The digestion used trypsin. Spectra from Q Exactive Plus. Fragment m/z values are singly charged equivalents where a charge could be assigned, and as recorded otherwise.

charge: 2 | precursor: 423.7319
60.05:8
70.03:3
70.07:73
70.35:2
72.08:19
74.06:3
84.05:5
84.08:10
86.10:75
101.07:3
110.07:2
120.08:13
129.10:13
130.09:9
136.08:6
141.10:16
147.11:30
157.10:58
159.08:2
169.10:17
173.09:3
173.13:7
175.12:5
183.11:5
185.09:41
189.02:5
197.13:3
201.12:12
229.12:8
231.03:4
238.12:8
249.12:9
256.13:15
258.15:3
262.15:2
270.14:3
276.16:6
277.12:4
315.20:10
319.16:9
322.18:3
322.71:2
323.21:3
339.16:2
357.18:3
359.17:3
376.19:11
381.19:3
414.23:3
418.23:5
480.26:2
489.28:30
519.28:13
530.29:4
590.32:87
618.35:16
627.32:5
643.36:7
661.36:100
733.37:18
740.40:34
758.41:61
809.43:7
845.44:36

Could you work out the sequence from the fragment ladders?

The precursor's neutral mass is 845.449 Da, given m/z 423.7319 and charge 2+.

Reading the y ions from the C-terminus, with water plus a proton (19.018) as the start:
y1 147.11: +128.09 = K
y3 319.16: +172.05 = maybe D + G; order not shown
y4 418.23: +99.07 = V
y5 519.28: +101.05 = T
y6 618.35: +99.07 = V
y7 733.37: +115.02 = D
From the last y ion up to MH+: 113.09 = L/I

Reading, N- to C-terminus: LDVTV[172.05 Da]K (unresolved stretches are given as masses). L is written for L/I.

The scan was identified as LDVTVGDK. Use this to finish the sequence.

172.05 Da is GD, whose residues add up to 172.048.
Peptide mass: 845.449 Da (calculated).

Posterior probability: 0.99
Assignments:
- y1, 147.11
- y3, 319.16
- y4, 418.23
- y5, 519.28
- y6, 618.35
- y7, 733.37
- b2, 229.12
- y1-H2O, 129.10
- y1-NH3, 130.09
- a2, 201.12
- internal TVG, 258.15
- imm. V, 72.08
- imm. T, 74.06
- imm. K-NH3, 84.08
- imm. L/I, 86.10